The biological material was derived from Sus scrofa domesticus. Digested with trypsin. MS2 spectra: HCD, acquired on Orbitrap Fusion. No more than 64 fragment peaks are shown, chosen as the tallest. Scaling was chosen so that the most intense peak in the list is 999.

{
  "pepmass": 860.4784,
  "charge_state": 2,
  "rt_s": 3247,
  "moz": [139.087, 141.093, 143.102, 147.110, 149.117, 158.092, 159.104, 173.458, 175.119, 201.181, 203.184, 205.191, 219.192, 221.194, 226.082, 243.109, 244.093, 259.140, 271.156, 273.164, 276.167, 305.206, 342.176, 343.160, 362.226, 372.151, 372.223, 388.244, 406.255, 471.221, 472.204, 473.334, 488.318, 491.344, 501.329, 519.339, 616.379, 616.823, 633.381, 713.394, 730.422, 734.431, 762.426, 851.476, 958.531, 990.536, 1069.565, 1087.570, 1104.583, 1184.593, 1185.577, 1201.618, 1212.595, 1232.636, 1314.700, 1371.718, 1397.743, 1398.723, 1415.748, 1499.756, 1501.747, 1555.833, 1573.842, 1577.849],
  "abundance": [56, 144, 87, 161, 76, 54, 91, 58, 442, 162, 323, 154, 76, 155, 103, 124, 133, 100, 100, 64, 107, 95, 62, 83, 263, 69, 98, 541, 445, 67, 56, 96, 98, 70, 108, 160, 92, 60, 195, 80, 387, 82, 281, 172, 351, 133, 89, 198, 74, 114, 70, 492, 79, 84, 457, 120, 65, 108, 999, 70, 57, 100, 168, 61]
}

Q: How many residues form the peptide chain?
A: It contains 12 residues.

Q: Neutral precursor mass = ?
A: It is 1718.942 Da, since (m/z − 1.00728) × 2 gives that value.

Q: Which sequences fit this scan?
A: [iTRAQ8plex]-TINEVENQVLTR
Est. probability: 99%
Other possibilities: none close

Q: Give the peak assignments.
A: y(1) (175.119); y(2) (276.167); y(4) (488.318); y(5) (616.379); y(6) (730.422); y(8) (958.531); y(9) (1087.570); y(10) (1201.618); y(11) (1314.700); b(1) (406.255); b(2) (519.339); b(3) (633.381); b(4) (762.426); b(6) (990.536); b(7) (1104.583); b(8) (1232.636); y(1)-NH3 (158.092); y(2)-NH3 (259.140); y(3)-NH3 (372.223); y(6)-NH3 (713.394); y(9)-H2O (1069.565); y(10)-NH3 (1184.593); b(2)-H2O (501.329); a(2) (491.344); a(4) (734.431); prec-H2O(2+) (851.476); int(NE-H2O) (226.082); int(NQ) (243.109); int(NE) (244.093); int(NQV) (342.176); int(NEV) (343.160); int(ENQ) (372.151); int(VENQ) (471.221); int(NEVE) (472.204)